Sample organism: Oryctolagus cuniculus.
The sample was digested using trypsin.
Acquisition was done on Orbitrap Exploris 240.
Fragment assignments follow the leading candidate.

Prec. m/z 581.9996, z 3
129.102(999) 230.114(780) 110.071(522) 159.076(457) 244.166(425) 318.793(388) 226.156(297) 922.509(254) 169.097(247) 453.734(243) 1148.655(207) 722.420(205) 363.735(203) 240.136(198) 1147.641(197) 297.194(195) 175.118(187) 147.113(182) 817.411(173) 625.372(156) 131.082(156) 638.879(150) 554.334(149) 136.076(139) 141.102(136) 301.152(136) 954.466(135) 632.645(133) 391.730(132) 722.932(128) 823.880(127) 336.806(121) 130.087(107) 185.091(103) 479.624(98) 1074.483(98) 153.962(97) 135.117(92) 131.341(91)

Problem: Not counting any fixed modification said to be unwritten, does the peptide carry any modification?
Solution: No modifications to list.

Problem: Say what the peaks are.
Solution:
129.102 y1-H2O
130.087 y1-NH3
131.082 a2
147.113 y1
159.076 b2
226.156 y2-H2O
230.114 b3
240.136 int. AAP
244.166 y2
297.194 y3-H2O
301.152 b4
554.334 y6
625.372 y7
722.420 y15^2+
922.509 y10
1147.641 y12

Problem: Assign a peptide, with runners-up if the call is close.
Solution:
- TGAAPAKPKPAEAPAAAPK - 0.99

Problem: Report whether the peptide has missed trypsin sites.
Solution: Count: 0.

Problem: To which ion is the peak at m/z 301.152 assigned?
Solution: Ion: b4. m/z: 301.152. Corresponds to the first 4 residues (TGAA), charge 1+.